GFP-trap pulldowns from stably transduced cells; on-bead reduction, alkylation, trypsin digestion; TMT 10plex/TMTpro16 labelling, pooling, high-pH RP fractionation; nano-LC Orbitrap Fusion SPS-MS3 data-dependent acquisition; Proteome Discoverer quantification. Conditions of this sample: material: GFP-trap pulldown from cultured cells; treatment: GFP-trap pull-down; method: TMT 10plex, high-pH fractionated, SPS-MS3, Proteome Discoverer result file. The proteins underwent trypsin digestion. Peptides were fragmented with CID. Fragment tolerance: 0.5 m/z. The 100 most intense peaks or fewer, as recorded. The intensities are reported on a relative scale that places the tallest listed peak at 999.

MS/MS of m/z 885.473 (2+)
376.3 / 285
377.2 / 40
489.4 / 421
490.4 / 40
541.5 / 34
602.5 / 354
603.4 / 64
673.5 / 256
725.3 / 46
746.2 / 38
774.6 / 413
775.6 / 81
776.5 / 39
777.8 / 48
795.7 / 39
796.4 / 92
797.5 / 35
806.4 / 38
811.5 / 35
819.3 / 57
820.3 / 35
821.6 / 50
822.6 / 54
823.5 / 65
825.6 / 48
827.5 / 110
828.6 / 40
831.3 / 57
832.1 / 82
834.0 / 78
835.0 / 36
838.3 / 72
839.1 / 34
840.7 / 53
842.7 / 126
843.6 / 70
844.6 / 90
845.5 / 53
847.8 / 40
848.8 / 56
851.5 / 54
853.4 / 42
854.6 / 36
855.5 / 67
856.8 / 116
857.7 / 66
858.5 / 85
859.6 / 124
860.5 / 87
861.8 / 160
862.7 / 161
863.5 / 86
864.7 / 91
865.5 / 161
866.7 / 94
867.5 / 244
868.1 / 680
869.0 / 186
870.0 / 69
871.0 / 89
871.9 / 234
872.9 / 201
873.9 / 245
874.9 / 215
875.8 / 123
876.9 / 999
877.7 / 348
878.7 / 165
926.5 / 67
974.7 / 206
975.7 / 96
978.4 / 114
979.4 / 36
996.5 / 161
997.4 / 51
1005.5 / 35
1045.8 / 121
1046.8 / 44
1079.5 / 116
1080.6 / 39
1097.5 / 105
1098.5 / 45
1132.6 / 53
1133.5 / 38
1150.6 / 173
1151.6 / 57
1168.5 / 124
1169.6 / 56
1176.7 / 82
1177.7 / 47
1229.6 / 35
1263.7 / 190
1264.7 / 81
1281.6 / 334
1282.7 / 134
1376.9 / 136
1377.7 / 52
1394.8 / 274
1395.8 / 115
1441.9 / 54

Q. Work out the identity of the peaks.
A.
ion	m/z
parent-H2O²⁺	876.9
y2	489.4
y5	774.6
y3	602.5
b12	1281.6
y1	376.3
b13	1394.8
y4	673.5
y7	974.7
b12-H2O	1263.7
b11-H2O	1150.6
b9	996.5
b12 M+1	1282.7
b11	1168.5
y8	1045.8
b10-H2O	1079.5
b13 M+1	1395.8
b9-H2O	978.4
b10	1097.5
y7 M+1	975.7
b7	796.4
y9	1176.7
y5 M+1	775.6
b12-H2O M+1	1264.7
y3 M+1	603.4
b11-H2O M+1	1151.6
b11 M+1	1169.6
b9 M+1	997.4
y9 M+1	1177.7
b6	725.3
b10 M+1	1098.5
y8 M+1	1046.8
y2 M+1	490.4
y1 M+1	377.2
b10-H2O M+1	1080.6
b9-H2O M+1	979.4
b7 M+1	797.5

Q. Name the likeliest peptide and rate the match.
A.
#1 MFEGEMASLTAILK[+229.1629]: 99%

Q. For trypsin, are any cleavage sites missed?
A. The peptide contains none.

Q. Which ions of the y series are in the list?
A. y1, y2, y3, y4, y5, y7, y8 and y9.

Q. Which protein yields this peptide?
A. Ketosamine-3-kinase (FN3KRP, Q9HA64), residues 51 to 64.